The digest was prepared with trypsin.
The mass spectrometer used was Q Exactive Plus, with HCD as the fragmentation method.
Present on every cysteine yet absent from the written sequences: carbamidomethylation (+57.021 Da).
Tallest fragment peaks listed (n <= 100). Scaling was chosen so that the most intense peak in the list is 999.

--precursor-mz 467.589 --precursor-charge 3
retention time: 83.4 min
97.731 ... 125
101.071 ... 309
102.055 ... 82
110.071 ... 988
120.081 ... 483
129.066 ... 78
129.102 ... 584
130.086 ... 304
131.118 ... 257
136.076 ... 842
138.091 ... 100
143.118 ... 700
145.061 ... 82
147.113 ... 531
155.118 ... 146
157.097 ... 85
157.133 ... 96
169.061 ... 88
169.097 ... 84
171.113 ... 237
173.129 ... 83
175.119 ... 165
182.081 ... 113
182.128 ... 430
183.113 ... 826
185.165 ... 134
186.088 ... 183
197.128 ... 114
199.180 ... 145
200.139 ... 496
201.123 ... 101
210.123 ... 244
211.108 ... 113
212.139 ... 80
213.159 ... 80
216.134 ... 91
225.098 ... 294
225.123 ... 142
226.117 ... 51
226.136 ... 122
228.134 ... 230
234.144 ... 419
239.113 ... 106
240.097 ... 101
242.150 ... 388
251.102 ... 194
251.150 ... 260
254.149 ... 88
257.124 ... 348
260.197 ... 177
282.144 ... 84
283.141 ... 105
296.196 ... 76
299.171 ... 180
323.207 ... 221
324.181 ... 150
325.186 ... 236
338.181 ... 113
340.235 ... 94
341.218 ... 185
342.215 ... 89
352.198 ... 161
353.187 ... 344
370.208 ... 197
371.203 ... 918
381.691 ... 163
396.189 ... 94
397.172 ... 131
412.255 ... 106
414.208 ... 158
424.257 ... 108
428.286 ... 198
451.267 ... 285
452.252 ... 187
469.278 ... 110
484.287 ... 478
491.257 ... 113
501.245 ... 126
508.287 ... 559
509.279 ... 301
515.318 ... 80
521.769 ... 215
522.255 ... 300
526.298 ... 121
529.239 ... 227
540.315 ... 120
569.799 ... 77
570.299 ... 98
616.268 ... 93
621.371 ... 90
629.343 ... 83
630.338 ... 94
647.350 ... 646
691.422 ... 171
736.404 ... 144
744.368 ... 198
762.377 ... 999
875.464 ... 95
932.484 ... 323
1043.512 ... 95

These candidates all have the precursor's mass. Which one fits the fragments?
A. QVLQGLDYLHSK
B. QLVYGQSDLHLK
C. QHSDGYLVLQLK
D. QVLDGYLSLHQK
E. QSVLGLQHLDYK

A, QVLQGLDYLHSK.

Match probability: 99%
Peak assignments: 762.377 (y6) | 110.071 (immonium H) | 371.203 (y3) | 136.076 (immonium Y) | 143.118 (GL-CO internal) | 647.350 (y5) | 129.102 (y1-H2O) | 508.287 (b5-H2O) | 147.113 (y1) | 200.139 (a2) | 484.287 (y4) | 234.144 (y2) | 242.150 (LQ internal) | 932.484 (y8) | 101.071 (a1) | 130.086 (y1-NH3) | 522.255 (y9-NH3++) | 225.098 (HS internal) | 451.267 (b4-H2O) | 251.150 (LH internal) | 210.123 (b2-H2O) | 171.113 (GL internal) | 228.134 (b2) | 529.239 (DYLH internal) | 323.207 (b3-H2O) | 521.769 (y9-H2O++) | 744.368 (y6-H2O) | 452.252 (b4-NH3) | 341.218 (b3) | 186.088 (QG internal) | 299.171 (LQG internal) | 381.691 (y6++) | 324.181 (y5++) | 736.404 (b7-H2O) | 185.165 (VL-CO internal) | 501.245 (YLHS internal) | 526.298 (b5) | 211.108 (b2-NH3) | 338.181 (LHS internal) | 469.278 (b4) | 412.255 (LQGL internal) | 875.464 (y7) | 1043.512 (y9-NH3) | 216.134 (y2-H2O) | 621.371 (b6-H2O) | 629.343 (y5-H2O) | 213.159 (VL internal)